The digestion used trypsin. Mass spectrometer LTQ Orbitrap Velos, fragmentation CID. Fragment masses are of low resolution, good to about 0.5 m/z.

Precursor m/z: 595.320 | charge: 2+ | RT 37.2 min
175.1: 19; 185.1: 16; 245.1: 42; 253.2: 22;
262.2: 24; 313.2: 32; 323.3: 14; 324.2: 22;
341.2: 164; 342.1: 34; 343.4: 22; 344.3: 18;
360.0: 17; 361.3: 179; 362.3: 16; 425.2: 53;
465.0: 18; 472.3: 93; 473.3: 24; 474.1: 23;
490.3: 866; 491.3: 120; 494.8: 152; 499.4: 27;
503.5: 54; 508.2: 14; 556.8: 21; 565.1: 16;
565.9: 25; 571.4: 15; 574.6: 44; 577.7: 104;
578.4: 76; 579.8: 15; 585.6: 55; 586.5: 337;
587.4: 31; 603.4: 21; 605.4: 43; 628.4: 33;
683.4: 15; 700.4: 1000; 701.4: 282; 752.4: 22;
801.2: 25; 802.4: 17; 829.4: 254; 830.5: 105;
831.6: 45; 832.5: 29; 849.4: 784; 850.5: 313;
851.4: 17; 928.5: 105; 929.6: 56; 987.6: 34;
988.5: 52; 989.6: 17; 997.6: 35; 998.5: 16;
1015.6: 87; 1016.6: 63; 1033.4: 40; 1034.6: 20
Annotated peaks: 175.1 [y1], 185.1 [b2], 245.1 [y2-NH3], 262.2 [y2], 313.2 [a3], 323.3 [b3-H2O], 324.2 [b3-NH3], 341.2 [b3], 361.3 [y3], 362.3 [y3 13C], 425.2 [y7^2+], 472.3 [y4-H2O], 490.3 [y4], 491.3 [y4 13C], 586.5 [prec-H2O^2+], 605.4 [y5], 700.4 [b6], 701.4 [b6 13C], 752.4 [y6], 829.4 [b7], 830.5 [b7 13C], 849.4 [y7], 850.5 [y7 13C], 928.5 [b8], 929.6 [b8 13C], 988.5 [y8-NH3], 989.6 [y8-NH3 13C], 997.6 [b9-H2O], 1015.6 [b9], 1016.6 [b9 13C]
Sequences that fit:
#1 ALRPFDQ(+0.98)VSR [high]
PTMs: deamidation on Q7 | Formula: C52H84N16O16 | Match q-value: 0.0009 | Measured neutral mass: 1188.625 Da | Residues whose order the peaks leave open: A1-L2